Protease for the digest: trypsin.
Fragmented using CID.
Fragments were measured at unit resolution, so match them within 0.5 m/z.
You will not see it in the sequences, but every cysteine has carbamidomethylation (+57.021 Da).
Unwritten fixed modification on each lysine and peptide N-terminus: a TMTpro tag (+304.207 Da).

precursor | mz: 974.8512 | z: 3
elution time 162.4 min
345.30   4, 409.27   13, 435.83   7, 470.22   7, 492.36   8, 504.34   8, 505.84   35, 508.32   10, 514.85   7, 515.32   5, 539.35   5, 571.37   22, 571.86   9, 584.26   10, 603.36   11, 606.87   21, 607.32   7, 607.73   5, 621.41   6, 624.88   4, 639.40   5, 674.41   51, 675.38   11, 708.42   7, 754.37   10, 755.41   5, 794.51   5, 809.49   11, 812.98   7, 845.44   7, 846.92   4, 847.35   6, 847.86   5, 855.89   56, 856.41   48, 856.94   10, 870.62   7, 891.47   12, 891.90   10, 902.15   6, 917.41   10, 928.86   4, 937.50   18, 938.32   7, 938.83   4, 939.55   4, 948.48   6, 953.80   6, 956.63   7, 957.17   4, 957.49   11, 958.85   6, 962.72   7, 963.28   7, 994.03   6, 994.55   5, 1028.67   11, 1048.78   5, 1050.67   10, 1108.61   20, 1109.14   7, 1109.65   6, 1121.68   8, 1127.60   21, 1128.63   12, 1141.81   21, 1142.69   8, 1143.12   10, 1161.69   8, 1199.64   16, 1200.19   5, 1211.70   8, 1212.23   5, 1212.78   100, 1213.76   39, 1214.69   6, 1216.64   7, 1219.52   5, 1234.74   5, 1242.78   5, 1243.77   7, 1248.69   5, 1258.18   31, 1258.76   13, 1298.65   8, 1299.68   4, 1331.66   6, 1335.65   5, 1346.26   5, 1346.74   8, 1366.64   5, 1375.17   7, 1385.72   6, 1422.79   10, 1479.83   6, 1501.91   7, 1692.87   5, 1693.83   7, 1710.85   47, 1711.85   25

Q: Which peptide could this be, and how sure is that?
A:
1. AQVAPVSALAPGGNSGNPIYDFFLGR | 0.99

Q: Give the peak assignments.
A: {"y(3)": 345.30, "y(4)": 492.36, "b(2)": 504.34, "b(9)(2+)": 571.37, "b(3)": 603.36, "b(10)(2+)": 606.87, "y(5)": 639.40, "b(4)": 674.41, "b(4) isotope": 675.38, "y(6)": 754.37, "y(6) isotope": 755.41, "b(15)(2+)": 812.98, "y(16)(2+)": 855.89, "b(6)": 870.62, "y(17)(2+)": 891.47, "y(7)": 917.41, "b(7)": 957.49, "b(19)-H2O(2+)": 994.55, "b(8)": 1028.67, "y(9)": 1127.60, "y(9) isotope": 1128.63, "b(9)": 1141.81, "b(10)": 1212.78, "b(10) isotope": 1213.76, "y(11)": 1298.65, "y(11) isotope": 1299.68, "b(24)(2+)": 1346.26, "y(12)": 1385.72, "y(16)-H2O": 1692.87, "y(16)-NH3": 1693.83, "y(16)": 1710.85, "y(16) isotope": 1711.85}

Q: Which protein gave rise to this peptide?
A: Delta(14)-sterol reductase TM7SF2 (TM7SF2, O76062), residues 152 to 177.

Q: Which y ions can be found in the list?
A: y3, y4, y5, y6, y7, y9, y11, y12, y16 and y17.

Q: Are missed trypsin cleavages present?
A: No missed sites.